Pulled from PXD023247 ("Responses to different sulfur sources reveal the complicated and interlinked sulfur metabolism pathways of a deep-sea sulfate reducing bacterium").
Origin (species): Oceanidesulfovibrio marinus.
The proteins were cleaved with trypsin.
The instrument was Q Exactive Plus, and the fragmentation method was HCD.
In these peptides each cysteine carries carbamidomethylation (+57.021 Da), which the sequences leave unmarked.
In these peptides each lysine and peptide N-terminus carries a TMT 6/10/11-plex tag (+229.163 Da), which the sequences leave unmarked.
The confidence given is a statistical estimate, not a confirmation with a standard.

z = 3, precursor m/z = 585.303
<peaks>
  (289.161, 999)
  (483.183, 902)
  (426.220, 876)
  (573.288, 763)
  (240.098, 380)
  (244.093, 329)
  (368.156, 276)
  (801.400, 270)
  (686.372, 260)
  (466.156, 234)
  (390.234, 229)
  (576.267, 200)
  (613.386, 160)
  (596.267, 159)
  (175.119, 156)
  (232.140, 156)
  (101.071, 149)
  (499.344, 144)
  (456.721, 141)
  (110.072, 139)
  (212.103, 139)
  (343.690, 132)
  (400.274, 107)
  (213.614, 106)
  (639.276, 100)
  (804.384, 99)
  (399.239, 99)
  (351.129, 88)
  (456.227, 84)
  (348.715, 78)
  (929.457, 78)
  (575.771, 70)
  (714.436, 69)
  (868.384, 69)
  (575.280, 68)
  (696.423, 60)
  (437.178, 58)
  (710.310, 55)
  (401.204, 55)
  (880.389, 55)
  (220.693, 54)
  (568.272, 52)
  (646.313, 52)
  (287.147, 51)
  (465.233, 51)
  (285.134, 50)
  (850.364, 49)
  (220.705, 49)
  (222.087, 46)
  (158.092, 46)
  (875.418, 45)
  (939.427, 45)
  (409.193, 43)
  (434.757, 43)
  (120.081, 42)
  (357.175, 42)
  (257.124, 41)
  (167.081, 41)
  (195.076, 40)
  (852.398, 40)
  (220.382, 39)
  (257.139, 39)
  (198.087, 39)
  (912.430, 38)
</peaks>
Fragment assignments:
175.119  y1
212.103  y3++
639.276  y5
710.310  y6
868.384  y8
939.427  y9
400.274  b2
499.344  b3
613.386  b4
714.436  b5
158.092  y1-NH3
575.280  y5-CH4SO
646.313  y6-CH4SO
804.384  y8-CH4SO
850.364  y8-H2O
875.418  y9-CH4SO
696.423  b5-H2O
Putative peptide: VAVNTTAGTASEM[Oxidation]TR
Estimated probability: 90%
Could also be: nothing close
Modified residues: oxidation on M13; Chemical formula: C68[13C]4H125N20[15N]O27S; Calculated mass: 1752.8879 Da; Intensity explained: 15%; Backbone bonds with an ion: 10 of 14; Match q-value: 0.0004; Source protein: Iron-containing alcohol dehydrogenase (DQK91_21595, A0A6P1Z9T4); Position in protein: 138-152; Protein's organism: Oceanidesulfovibrio marinus; Measured neutral mass: 1752.887 Da; Peptide ends: one end was not made by the enzyme; Residues the ladder does not order: V1-A2, G8-T9, S11-E12, M13-T14